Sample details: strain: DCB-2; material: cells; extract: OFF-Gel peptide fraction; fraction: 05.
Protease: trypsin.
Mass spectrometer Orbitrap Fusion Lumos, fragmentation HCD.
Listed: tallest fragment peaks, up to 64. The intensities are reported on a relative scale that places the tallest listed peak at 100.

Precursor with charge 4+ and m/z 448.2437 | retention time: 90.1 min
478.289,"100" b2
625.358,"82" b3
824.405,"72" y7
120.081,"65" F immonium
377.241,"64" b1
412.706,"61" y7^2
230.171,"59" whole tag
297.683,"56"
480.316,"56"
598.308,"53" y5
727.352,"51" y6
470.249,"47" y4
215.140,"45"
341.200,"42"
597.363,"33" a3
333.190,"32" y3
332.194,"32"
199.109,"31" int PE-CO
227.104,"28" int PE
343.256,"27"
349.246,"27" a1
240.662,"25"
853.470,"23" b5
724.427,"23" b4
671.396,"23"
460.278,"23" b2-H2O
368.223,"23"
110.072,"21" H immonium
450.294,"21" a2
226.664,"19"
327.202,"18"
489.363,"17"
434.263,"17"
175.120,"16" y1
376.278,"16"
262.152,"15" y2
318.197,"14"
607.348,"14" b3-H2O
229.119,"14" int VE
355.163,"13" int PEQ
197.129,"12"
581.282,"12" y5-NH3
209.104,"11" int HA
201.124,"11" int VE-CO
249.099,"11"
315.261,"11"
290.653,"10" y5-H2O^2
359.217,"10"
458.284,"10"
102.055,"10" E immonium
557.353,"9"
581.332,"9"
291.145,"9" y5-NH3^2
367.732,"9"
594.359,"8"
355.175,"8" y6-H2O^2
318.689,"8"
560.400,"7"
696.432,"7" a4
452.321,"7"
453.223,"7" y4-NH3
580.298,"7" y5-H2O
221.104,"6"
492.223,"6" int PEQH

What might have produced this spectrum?
[TMT6plex]-FTFVEIPEQHASR
Assignment confidence: 99%
Close rivals: none